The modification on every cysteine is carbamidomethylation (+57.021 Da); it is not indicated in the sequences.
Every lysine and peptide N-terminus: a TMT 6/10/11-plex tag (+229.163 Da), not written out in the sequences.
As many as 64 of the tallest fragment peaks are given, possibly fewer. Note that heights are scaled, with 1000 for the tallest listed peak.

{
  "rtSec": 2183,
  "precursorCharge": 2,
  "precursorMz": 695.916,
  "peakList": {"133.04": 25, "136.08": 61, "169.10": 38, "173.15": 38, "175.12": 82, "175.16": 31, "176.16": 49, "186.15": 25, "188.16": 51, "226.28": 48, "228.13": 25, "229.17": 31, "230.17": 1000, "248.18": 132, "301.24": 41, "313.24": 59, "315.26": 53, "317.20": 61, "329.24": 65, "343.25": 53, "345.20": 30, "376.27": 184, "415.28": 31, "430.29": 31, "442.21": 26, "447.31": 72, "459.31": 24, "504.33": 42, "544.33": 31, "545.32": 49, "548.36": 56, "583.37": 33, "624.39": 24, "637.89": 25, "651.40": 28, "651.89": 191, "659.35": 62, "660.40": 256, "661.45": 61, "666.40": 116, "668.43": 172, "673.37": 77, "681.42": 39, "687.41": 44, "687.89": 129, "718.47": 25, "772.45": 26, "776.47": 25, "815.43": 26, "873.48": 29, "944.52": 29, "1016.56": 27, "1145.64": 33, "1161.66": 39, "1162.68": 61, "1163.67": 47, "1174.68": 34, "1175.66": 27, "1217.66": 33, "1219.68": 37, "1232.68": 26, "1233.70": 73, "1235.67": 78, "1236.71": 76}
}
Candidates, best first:
1. INTDITGAK	90%
Intensity explained: 35%; Cleavages seen: 5 of 8; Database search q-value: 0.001; Observed mass: 1389.817 Da; Residues the ladder does not order: N2-D4, I5-T6
Fragment assignments: 230.17 = intact tag; 376.27 = y1; 673.37 = b4; 447.31 = y2; 315.26 = a1; 343.25 = b1; 687.41 = precursor-NH3++; 504.33 = y3; 430.29 = y2-NH3; 944.52 = b7; 718.47 = y5

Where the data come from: The sample is from Homo sapiens. Sample conditions: strain: SaOS-2; material: osteosarcoma cells; tmt mix: MST4 overexpression and empty vector control, three replicates each. The digestion used trypsin. Tandem mass spectra were obtained on Orbitrap Fusion by means of HCD fragmentation.